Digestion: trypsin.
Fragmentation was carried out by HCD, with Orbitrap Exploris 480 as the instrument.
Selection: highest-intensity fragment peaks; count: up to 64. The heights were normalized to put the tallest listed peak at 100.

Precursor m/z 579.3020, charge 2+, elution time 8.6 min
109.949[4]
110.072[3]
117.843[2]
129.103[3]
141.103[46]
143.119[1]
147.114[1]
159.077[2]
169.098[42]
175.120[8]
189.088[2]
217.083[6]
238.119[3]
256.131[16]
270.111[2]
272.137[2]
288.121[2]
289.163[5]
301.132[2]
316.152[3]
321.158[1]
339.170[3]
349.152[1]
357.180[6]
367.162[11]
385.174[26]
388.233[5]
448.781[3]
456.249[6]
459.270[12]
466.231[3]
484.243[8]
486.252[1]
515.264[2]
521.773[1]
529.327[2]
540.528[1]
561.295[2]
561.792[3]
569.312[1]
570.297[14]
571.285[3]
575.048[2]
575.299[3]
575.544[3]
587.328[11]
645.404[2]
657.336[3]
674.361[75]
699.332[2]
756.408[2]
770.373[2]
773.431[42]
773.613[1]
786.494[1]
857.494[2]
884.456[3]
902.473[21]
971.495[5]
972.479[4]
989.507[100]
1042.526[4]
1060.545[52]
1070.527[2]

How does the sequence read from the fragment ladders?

From precursor m/z 579.3020 and charge 2+, the neutral mass comes to 1156.589 Da.

For the y series, read from the C-terminus and start from water plus a proton (19.018):
y1 175.120: +156.102 = R
y2 289.163: +114.043 = N
y3 388.233: +99.070 = V
y4 459.270: +71.037 = A
y5 587.328: +128.058 = Q
y6 674.361: +87.033 = S
y7 773.431: +99.070 = V
y8 902.473: +129.042 = E
y9 989.507: +87.034 = S
y10 1060.545: +71.038 = A
What remains between the final y ion and the whole peptide (MH+)? 97.05 = P

The b series goes from the N-terminus, and its starting value is a proton (1.007):
b2 169.098: +168.091 = a gap, perhaps A + P
b3 256.131: +87.033 = S
b4 385.174: +129.043 = E
b5 484.243: +99.069 = V
b7 699.332: +215.089 = a gap, perhaps N + T, or Q + S
b8 770.373: +71.041 = A
Last b ion to MH+ minus water: 369.21 = an open gap

Match: PASEVSQAVNR, calculated mass 1156.584 Da.

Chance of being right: 0.99
Peak identities:
989.507 y9
674.361 y6
1060.545 y10
141.103 a2
773.431 y7
169.098 b2
385.174 b4
902.473 y8
256.131 b3
570.297 precursor-H2O²⁺
459.270 y4
587.328 y5
367.162 b4-H2O
484.243 b5
175.120 y1
456.249 a5
217.083 int SE
357.180 a4
971.495 y9-H2O
289.163 y2
388.233 y3
972.479 y9-NH3
1042.526 y10-H2O
238.119 b3-H2O
316.152 int SEV
884.456 y8-H2O
657.336 y6-NH3
466.231 b5-H2O
288.121 int ASE
270.111 int ASE-H2O
770.373 b8
272.137 y2-NH3
756.408 y7-NH3
189.088 int SE-CO
159.077 int AS
699.332 b7
521.773 y10-H2O²⁺
486.252 y9-H2O²⁺